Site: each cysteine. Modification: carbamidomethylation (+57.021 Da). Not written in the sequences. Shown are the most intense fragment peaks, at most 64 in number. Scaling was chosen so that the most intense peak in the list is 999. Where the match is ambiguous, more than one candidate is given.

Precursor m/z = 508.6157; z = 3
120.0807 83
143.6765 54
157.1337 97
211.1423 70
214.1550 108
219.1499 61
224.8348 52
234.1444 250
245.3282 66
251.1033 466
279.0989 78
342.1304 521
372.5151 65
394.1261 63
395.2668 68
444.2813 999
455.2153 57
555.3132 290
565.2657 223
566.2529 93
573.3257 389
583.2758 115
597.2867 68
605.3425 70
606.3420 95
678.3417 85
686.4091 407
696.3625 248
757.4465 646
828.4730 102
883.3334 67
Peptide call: QLPEDLAAIEPLSK - 99%
Molecular formula: C68H114N16O23; Theoretical neutral mass: 1522.8243 Da; Precursor error: +0.7 ppm; Share of listed intensity explained: 77%; Cleavages seen: 7 of 13; Protein: Maternal protein tudor-like isoform X1 (LOC113498000, A0A7E5VZE7); Position in protein: 2091-2104; Taxon: Trichoplusia ni; Measured neutral mass: 1522.825 Da
Assignments:
120.0807 83 n/a
143.6765 54 n/a
157.1337 97 n/a
211.1423 70 int LP
214.1550 108 a2
219.1499 61 n/a
224.8348 52 n/a
234.1444 250 y2
245.3282 66 n/a
251.1033 466 n/a
279.0989 78 n/a
342.1304 521 int PED
372.5151 65 n/a
394.1261 63 n/a
395.2668 68 n/a
444.2813 999 y4
455.2153 57 int LPED
555.3132 290 y5-H2O
565.2657 223 b5-H2O
566.2529 93 b5-NH3
573.3257 389 y5
583.2758 115 b5
597.2867 68 int PEDLAA
605.3425 70 n/a
606.3420 95 n/a
678.3417 85 b6-H2O
686.4091 407 y6
696.3625 248 b6
757.4465 646 y7
828.4730 102 y8
883.3334 67 n/a

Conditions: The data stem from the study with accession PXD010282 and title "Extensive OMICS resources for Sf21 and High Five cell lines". Species listed for the study: Spodoptera frugiperda and Trichoplusia ni. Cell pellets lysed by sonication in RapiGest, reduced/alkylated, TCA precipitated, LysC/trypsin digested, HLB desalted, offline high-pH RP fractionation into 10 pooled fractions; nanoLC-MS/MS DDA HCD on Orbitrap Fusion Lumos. The sample: strain: High Five; material: cells; extract: tryptic peptides, high pH reversed-phase prefractionated; method: MaxQuant Andromeda peak list, HCD FTMS. The digesting enzyme was trypsin. Processing: isotope clusters collapsed and converted to charge 1; other peaks left as measured.